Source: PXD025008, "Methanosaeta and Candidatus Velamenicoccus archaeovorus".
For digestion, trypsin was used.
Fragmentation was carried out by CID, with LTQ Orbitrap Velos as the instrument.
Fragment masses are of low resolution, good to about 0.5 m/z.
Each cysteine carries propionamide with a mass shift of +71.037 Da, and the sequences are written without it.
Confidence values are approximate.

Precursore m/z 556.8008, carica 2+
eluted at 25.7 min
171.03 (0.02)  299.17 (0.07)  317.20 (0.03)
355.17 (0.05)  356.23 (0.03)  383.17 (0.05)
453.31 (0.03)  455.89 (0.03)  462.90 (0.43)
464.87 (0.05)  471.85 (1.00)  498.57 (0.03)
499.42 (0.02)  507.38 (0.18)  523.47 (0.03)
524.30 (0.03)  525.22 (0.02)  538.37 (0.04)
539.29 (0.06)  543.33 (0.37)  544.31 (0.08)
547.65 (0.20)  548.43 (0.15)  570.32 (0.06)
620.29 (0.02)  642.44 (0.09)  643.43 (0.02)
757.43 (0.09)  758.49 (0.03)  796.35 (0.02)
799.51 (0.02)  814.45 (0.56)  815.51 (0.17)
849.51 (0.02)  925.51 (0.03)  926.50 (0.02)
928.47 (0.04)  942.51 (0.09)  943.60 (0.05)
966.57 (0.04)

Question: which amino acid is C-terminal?
Residue: lysine (K).

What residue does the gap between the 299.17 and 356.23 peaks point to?
Observed difference: 57.06. Matching residue: glycine (G). Residue mass: 57.02.

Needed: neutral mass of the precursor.
1111.587 Da, i.e. (m/z − 1.00728) × 2.

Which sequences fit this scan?
VAQGDVPEGLK
How sure: 99%

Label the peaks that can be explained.
y9++ (471.85), y8 (814.45), y9-H2O++ (462.90), y5 (543.33), p-H2O++ (547.65), y10++ (507.38), y8 M+1 (815.51), y6 (642.44), y7 (757.43), y9 (942.51), y5 M+1 (544.31), b3 (299.17), b6 (570.32), y9 M+1 (943.60), b10 (966.57), y9-NH3 (925.51), y7 M+1 (758.49), b4 (356.23), b5-H2O (453.31), y3 (317.20), y6 M+1 (643.43), b2 (171.03), y9-NH3 M+1 (926.50)